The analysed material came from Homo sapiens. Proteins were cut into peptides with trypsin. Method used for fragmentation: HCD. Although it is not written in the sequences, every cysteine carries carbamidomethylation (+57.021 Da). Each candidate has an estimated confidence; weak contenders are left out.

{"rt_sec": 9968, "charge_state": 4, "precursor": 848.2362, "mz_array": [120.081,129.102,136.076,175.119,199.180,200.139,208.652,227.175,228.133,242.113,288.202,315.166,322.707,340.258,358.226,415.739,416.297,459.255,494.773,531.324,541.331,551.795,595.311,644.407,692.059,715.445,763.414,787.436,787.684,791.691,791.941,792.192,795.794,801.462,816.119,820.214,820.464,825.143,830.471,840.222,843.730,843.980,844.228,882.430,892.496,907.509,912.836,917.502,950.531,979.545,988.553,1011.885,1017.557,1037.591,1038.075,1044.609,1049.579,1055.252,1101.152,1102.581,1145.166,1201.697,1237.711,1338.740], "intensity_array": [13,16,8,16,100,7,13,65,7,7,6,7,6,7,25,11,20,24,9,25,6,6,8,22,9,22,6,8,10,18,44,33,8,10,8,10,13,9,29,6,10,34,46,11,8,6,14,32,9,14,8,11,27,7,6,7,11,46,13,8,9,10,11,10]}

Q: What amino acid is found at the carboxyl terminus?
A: Arginine (R)

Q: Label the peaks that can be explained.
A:
y1	175.119
y2	288.202
y3	416.297
y3^2	208.652
y4	531.324
y5	644.407
y5^2	322.707
y6	715.445
y6^2	358.226
y7	830.471
y7^2	415.739
y8	917.502
y8^2	459.255
y9^2	494.773
y10	1102.581
y10^2	551.795
y11^2	595.311
y16^2	907.509
y18^2	1037.591
y18^3	692.059
y23^3	912.836
y24^3	950.531
y25^3	979.545
y26^3	1017.557
y27^3	1055.252
y27^4	791.691
b2	227.175
b3	340.258
b5	541.331
b17^2	1044.609
b18^2	1101.152
b20^2	1201.697
b20^3	801.462
b21^3	825.143
b23^3	892.496
y3-NH3^2	200.139
a2	199.180
prec-H2O^4	843.730
prec-NH3^4	843.980
int(IN)	228.133
int(INS)	315.166
imm(F)	120.081
imm(Y)	136.076
y27^4 iso1	791.941
y27^4 iso2	792.192
prec-NH3^4 iso1	844.228

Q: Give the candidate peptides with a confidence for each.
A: LIINSLYKNKEIFLRELISNASDALDKIR
Probability correct: 99%